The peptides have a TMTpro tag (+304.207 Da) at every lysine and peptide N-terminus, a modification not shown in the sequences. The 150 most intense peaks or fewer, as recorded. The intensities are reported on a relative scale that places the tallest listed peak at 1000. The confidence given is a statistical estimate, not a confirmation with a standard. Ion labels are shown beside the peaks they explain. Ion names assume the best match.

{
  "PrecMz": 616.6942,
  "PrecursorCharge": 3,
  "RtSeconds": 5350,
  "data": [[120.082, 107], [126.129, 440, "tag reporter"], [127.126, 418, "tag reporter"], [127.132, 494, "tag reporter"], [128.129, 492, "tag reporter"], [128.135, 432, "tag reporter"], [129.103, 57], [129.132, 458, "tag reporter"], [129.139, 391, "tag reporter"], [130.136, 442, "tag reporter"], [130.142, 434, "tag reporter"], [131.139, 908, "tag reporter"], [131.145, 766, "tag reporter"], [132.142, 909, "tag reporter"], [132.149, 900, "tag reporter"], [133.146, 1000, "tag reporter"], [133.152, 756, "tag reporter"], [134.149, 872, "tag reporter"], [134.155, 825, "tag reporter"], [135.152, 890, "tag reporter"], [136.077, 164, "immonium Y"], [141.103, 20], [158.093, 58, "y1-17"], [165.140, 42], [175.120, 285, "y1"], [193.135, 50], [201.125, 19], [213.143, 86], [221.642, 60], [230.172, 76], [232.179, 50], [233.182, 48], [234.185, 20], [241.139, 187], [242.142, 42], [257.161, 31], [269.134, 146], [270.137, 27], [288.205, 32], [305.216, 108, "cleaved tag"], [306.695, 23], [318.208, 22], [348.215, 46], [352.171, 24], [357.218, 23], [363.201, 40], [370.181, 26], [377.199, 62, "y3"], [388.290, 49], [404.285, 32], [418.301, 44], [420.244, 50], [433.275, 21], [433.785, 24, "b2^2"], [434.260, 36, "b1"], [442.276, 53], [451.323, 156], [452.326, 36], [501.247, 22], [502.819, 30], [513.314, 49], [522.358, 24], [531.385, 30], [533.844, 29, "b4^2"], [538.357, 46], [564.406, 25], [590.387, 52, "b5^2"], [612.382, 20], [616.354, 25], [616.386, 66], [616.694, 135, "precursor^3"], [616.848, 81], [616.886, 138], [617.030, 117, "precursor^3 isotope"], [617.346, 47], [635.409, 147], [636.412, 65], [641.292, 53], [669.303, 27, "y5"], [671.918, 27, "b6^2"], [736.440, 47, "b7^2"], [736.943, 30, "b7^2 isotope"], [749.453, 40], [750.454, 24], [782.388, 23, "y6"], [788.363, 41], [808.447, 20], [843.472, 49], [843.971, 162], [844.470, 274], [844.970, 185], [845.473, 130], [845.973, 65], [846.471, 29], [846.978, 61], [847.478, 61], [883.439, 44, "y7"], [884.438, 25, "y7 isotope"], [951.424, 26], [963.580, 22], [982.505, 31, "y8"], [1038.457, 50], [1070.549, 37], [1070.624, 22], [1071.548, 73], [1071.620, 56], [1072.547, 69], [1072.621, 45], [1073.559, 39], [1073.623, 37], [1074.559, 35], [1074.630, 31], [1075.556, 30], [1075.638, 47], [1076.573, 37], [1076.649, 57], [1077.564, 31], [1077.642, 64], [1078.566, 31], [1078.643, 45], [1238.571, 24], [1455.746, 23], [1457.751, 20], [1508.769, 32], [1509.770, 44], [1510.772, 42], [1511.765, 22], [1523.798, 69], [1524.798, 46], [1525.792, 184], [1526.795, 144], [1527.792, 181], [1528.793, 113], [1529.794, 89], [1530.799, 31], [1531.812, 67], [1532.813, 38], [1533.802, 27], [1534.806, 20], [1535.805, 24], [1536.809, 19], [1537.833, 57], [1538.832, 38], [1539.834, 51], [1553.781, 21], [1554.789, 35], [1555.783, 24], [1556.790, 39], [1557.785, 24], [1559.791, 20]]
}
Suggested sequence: EKVTIYEAMR
Assignment confidence: 0.99
Formula: C70[13C]14H140N16[15N]4O23S; Intensity explained: 68%; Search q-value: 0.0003; Protein: Plectin (Plec, Q9QXS1); Protein's organism: Mus musculus; Neutral mass: 1847.061 Da; Residues whose order the peaks leave open: A8-M9

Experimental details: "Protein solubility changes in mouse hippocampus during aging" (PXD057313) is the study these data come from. Source organism: Mus musculus. Protease used: trypsin. Peptides were fragmented with HCD and the spectra were recorded on Orbitrap Exploris 480.